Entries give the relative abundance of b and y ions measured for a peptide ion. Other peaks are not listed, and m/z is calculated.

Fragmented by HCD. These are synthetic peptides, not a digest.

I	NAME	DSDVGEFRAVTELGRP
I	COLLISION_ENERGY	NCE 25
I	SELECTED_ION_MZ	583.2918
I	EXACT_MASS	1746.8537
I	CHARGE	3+
|| m/z || RA || Annotation ||
|| 666.357 || 100 || y12++ ||
|| 773.405 || 30 || y14++ ||
|| 318.093 || 26 || b3 ||
|| 715.891 || 23 || y13++ ||
|| 573.325 || 11 || y10++ ||
|| 672.367 || 9 || y6 ||
|| 203.066 || 8 || b2 ||
|| 637.846 || 8 || y11++ ||
|| 417.162 || 6 || b4 ||
|| 442.277 || 4 || y4 ||
|| 571.320 || 4 || y5 ||
|| 329.193 || 3 || y3 ||
|| 499.791 || 2 || y9++ ||
|| 816.902 || 2 || b15++ ||
|| 977.432 || 2 || b9 ||
|| 116.071 || 1 || y1 ||
|| 336.687 || 1 || y6++ ||
|| 474.183 || 1 || b5 ||
|| 489.220 || 1 || b9++ ||
|| 1076.501 || 1 || b10 ||

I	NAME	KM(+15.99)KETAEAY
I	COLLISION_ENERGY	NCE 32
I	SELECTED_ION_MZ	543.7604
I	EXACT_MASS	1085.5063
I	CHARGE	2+
|| m/z || RA || Annotation ||
|| 182.081 || 100 || y1 ||
|| 253.118 || 55 || y2 ||
|| 453.223 || 33 || b8++ ||
|| 834.403 || 24 || b7 ||
|| 417.705 || 14 || b7++ ||
|| 905.440 || 13 || b8 ||
|| 276.138 || 10 || b2 ||
|| 705.360 || 10 || b6 ||
|| 353.184 || 9 || b6++ ||
|| 533.275 || 8 || b4 ||
|| 634.323 || 8 || b5 ||
|| 811.383 || 7 || y7 ||
|| 958.419 || 6 || y8 ||

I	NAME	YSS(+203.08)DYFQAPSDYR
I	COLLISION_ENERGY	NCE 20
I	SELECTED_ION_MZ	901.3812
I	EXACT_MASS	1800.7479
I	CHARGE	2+
|| m/z || RA || Annotation ||
|| 637.294 || 100 || y5 ||
|| 708.331 || 71 || y6 ||
|| 338.182 || 36 || y2 ||
|| 836.390 || 36 || y7 ||
|| 983.458 || 31 || y8 ||
|| 1146.521 || 12 || y9 ||
|| 175.119 || 7 || y1 ||
|| 1262.521 || 7 || b9 ||
|| 251.103 || 3 || b2 ||
|| 776.334 || 3 || y11++ ||
|| 1464.580 || 3 || b11 ||

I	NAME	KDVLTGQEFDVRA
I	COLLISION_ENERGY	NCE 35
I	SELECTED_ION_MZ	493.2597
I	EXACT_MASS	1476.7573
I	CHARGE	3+
|| m/z || RA || Annotation ||
|| 345.224 || 100 || y3 ||
|| 460.251 || 54 || y4 ||
|| 607.320 || 48 || y5 ||
|| 736.362 || 33 || y6 ||
|| 456.282 || 23 || b4 ||
|| 343.198 || 17 || b3 ||
|| 246.156 || 15 || y2 ||
|| 557.329 || 15 || b5 ||
|| 244.129 || 12 || b2 ||
|| 742.409 || 11 || b7 ||
|| 614.351 || 10 || b6 ||
|| 304.164 || 8 || y5++ ||
|| 871.452 || 5 || b8 ||
|| 921.442 || 2 || y8 ||
|| 436.230 || 1 || b8++ ||
|| 864.421 || 1 || y7 ||

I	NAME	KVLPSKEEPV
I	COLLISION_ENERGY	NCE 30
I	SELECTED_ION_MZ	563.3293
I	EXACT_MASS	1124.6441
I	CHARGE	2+
|| m/z || RA || Annotation ||
|| 785.404 || 100 || y7 ||
|| 215.139 || 98 || y2 ||
|| 898.488 || 66 || y8 ||
|| 911.520 || 39 || b8 ||
|| 341.255 || 38 || b3 ||
|| 228.171 || 17 || b2 ||
|| 449.748 || 13 || y8++ ||
|| 997.556 || 13 || y9 ||
|| 504.790 || 9 || b9++ ||
|| 688.351 || 8 || y6 ||
|| 393.206 || 7 || y7++ ||
|| 456.263 || 7 || b8++ ||
|| 118.086 || 4 || y1 ||
|| 782.477 || 4 || b7 ||

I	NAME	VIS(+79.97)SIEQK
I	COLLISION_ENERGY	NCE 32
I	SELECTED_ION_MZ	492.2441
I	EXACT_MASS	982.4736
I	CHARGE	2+
|| m/z || RA || Annotation ||
|| 771.328 || 100 || y6 ||
|| 213.160 || 61 || b2 ||
|| 275.171 || 59 || y2 ||
|| 147.113 || 52 || y1 ||
|| 404.214 || 50 || y3 ||
|| 604.330 || 48 || y5 ||
|| 517.298 || 20 || y4 ||
|| 442.710 || 16 || y7++ ||
|| 380.158 || 10 || b3 ||
|| 259.153 || 6 || y4++ ||

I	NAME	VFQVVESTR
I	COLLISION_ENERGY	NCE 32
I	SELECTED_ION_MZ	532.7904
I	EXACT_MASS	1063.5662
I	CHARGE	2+
|| m/z || RA || Annotation ||
|| 690.378 || 100 || y6 ||
|| 818.437 || 90 || y7 ||
|| 591.310 || 89 || y5 ||
|| 375.203 || 41 || b3 ||
|| 492.241 || 40 || y4 ||
|| 247.144 || 33 || b2 ||
|| 363.199 || 23 || y3 ||
|| 175.119 || 14 || y1 ||
|| 965.505 || 13 || y8 ||
|| 296.158 || 6 || y5++ ||
|| 474.271 || 5 || b4 ||
|| 483.256 || 5 || y8++ ||
|| 276.167 || 4 || y2 ||
|| 409.722 || 2 || y7++ ||

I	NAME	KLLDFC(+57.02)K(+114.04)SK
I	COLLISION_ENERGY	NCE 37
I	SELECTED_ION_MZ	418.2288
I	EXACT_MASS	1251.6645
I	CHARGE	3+
|| m/z || RA || Annotation ||
|| 234.145 || 100 || y2 ||
|| 476.283 || 94 || y3 ||
|| 470.297 || 88 || b4 ||
|| 147.113 || 45 || y1 ||
|| 636.313 || 39 || y4 ||
|| 355.270 || 37 || b3 ||
|| 617.366 || 24 || b5 ||
|| 242.186 || 18 || b2 ||
|| 898.409 || 10 || y6 ||
|| 777.396 || 6 || b6 ||
|| 783.382 || 6 || y5 ||
|| 1011.493 || 4 || y7 ||

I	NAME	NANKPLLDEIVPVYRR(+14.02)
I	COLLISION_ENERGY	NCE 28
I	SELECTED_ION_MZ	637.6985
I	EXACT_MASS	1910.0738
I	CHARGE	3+
|| m/z || RA || Annotation ||
|| 742.435 || 100 || y12++ ||
|| 638.362 || 34 || b6 ||
|| 863.504 || 14 || y14++ ||
|| 637.367 || 13 || y10++ ||
|| 186.087 || 10 || b2 ||
|| 523.311 || 10 || y8++ ||
|| 806.483 || 10 || y13++ ||
|| 704.420 || 9 || y5 ||
|| 352.714 || 7 || y5++ ||
|| 300.130 || 4 || b3 ||
|| 693.909 || 4 || y11++ ||
|| 995.516 || 4 || b9 ||
|| 189.135 || 3 || y1 ||
|| 428.225 || 2 || b4 ||
|| 458.790 || 2 || y7++ ||
|| 498.261 || 2 || b9++ ||
|| 580.825 || 2 || y9++ ||
|| 866.473 || 2 || b8 ||
|| 1108.600 || 2 || b10 ||